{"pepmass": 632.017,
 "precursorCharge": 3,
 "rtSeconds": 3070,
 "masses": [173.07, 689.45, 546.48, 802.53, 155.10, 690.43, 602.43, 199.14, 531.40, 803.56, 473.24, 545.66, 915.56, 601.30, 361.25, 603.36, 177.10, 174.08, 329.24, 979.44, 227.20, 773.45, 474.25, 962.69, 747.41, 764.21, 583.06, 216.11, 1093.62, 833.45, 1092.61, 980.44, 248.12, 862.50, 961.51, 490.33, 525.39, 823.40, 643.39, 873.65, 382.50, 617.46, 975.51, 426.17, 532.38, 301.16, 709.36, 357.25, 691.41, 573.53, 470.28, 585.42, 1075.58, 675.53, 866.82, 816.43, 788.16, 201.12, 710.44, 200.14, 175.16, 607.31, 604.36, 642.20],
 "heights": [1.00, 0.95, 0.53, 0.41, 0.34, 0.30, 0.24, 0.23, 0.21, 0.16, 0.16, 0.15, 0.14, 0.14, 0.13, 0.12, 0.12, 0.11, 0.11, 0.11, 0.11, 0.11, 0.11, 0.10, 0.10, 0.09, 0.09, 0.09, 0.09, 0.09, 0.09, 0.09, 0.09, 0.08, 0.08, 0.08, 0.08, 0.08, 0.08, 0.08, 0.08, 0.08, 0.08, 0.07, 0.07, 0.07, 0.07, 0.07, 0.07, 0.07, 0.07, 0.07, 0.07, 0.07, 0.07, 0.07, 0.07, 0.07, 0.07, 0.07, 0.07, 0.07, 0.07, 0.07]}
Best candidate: IIENMYSQLISAGIITK - near certain
Elemental formula: C85H144N20O26S; Monoisotopic mass: 1893.0281 Da; Explained intensity: 50%; Taxon: Ruminiclostridium cellulolyticum; Observed mass: 1893.029 Da
Fragment matches: 248.12 (y2), 361.25 (y3), 531.40 (y5), 602.43 (y6), 689.45 (y7), 802.53 (y8), 915.56 (y9), 227.20 (b2), 470.28 (b4), 601.30 (b5), 979.44 (b8), 490.33 (b8(2+)), 1092.61 (b9), 546.48 (b9(2+)), 585.42 (y6-NH3), 747.41 (b6-NH3), 833.45 (b7-H2O), 1075.58 (b9-NH3), 199.14 (a2), 823.40 (a7), 532.38 (y5+i), 690.43 (y7+i), 803.56 (y8+i), 980.44 (b8+i)

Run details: Sample conditions: organism: Ruminiclostridium cellulolyticum + Desulfovibrio vulgaris + Methanospirillum hungatei + Methanosaeta concilii; strain: H10 + Hildenborough + JF-1 + GP6; material: cells (quad-culture cell pellet); medium: modified VM medium with 10 g/L cellulose. Proteins were cut into peptides with trypsin. Acquired on LTQ Orbitrap Elite with HCD. Expect fragment mass errors of up to 0.5 m/z.